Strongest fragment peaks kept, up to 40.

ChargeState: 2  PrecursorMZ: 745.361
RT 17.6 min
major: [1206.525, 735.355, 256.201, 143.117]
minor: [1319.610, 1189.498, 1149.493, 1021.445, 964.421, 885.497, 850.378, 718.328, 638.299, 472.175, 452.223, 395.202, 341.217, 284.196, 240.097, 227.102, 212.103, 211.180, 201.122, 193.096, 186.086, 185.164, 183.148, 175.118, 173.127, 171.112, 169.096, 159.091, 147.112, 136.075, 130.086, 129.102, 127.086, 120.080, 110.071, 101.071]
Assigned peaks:
175.118,y1
395.202,y3
452.223,y4
638.299,y5
735.355,y6
850.378,y7
964.421,y8
1021.445,y9
1149.493,y10
1206.525,y11
1319.610,y12
171.112,b1
284.196,b2
341.217,b3
718.328,y6-NH3
1189.498,y11-NH3
143.117,a1
256.201,a2
186.086,int. GQ
101.071,imm. Q
136.075,imm. Y
159.091,imm. W
Top candidate: (+57.02)-LIGQGNDPWGGYR 90%
Chemical formula: C66H96N20O20; Calculated monoisotopic mass: 1488.7110 Da; Share of listed intensity explained: 84%; Order not fixed by the main ion series: G11-Y12

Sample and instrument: Protease for the digest: trypsin. Which instrument and fragmentation? Q Exactive HF and HCD.